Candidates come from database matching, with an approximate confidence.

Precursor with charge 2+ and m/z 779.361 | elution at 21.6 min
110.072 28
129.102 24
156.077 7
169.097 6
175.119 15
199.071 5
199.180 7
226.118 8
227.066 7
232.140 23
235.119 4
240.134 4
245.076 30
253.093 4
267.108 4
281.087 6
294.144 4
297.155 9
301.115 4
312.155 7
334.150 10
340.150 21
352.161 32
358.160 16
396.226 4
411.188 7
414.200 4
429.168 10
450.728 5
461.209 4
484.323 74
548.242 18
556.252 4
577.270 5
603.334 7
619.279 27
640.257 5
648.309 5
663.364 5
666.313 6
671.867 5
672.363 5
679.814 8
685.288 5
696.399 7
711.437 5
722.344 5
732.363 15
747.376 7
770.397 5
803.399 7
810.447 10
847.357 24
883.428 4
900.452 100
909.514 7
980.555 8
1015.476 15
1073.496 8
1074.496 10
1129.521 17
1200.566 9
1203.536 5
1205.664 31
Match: EDLANDPALASNDGR (confidence 99%)
Modified residues: none
Formula: C62H100N20O27
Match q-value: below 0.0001
Order taken from the database: E1-D2, N12-D13
Annotated peaks:
110.072 28 unknown
129.102 24 unknown
156.077 7 unknown
169.097 6 int(PA)
175.119 15 y1
199.071 5 unknown
199.180 7 unknown
226.118 8 unknown
227.066 7 b2-H2O
232.140 23 y2
235.119 4 unknown
240.134 4 unknown
245.076 30 b2
253.093 4 unknown
267.108 4 unknown
281.087 6 unknown
294.144 4 unknown
297.155 9 unknown
301.115 4 int(AND)
312.155 7 unknown
334.150 10 unknown
340.150 21 b3-H2O
352.161 32 unknown
358.160 16 b3
396.226 4 unknown
411.188 7 b4-H2O
414.200 4 int(DLAN)
429.168 10 unknown
450.728 5 y9 2+
461.209 4 y4
484.323 74 unknown
548.242 18 y5
556.252 4 unknown
577.270 5 unknown
603.334 7 unknown
619.279 27 y6
640.257 5 b6-H2O
648.309 5 unknown
663.364 5 unknown
666.313 6 unknown
671.867 5 unknown
672.363 5 unknown
679.814 8 unknown
685.288 5 unknown
696.399 7 unknown
711.437 5 unknown
722.344 5 unknown
732.363 15 y7
747.376 7 unknown
770.397 5 unknown
803.399 7 y8
810.447 10 unknown
847.357 24 unknown
883.428 4 y9-NH3
900.452 100 y9
909.514 7 unknown
980.555 8 unknown
1015.476 15 y10
1073.496 8 unknown
1074.496 10 unknown
1129.521 17 y11
1200.566 9 y12
1203.536 5 unknown
1205.664 31 unknown

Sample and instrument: Peptides were produced with trypsin as the protease. Instrument: Q Exactive.